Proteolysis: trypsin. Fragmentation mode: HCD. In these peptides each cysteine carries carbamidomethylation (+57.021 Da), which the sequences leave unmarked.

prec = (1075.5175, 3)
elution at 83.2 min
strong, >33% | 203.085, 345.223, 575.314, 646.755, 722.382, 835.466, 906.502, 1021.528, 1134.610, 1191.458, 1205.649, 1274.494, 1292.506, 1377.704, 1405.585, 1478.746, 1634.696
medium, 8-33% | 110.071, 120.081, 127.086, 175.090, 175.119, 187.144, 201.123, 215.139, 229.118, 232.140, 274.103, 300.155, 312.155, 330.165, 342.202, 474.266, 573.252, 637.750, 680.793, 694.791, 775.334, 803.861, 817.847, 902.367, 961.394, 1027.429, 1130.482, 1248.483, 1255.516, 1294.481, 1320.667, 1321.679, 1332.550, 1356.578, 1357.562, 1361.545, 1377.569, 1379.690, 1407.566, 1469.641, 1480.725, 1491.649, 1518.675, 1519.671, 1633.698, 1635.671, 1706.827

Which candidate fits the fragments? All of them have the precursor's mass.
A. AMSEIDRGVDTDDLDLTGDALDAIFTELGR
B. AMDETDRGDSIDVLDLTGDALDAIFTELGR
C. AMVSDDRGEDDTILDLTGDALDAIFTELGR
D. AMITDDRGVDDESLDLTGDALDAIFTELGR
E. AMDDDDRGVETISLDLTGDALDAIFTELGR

C
Counting the matched b and y ions gives 19 for A, 19 for B, 23 for C, 19 for D and 19 for E.

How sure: confident
Explained peaks: y1 at 175.119, y2 at 232.140, y3 at 345.223, y4 at 474.266, y5 at 575.314, y6 at 722.382, y7 at 835.466, y8 at 906.502, y9 at 1021.528, y10 at 1134.610, y11 at 1205.649, y12 at 1320.667, y13 at 1377.704, y14 at 1478.746, b2 at 203.085, b7 at 775.334, b9 at 961.394, b11 at 1191.458, b12 at 1292.506, b12²⁺ at 646.755, b13 at 1405.585, b14 at 1518.675, b15 at 1633.698, b12-H2O at 1274.494, b12-H2O²⁺ at 637.750, a2 at 175.090, int(TI-CO) at 187.144, int(LD-CO) at 201.123, int(TI) at 215.139, int(LD) at 229.118, int(TGD) at 274.103, int(DAL) at 300.155, int(DTI-H2O) at 312.155, int(DTI) at 330.165, int(ILD) at 342.202, imm F at 120.081, y12 13C at 1321.679, b14 13C at 1519.671, b15 13C at 1634.696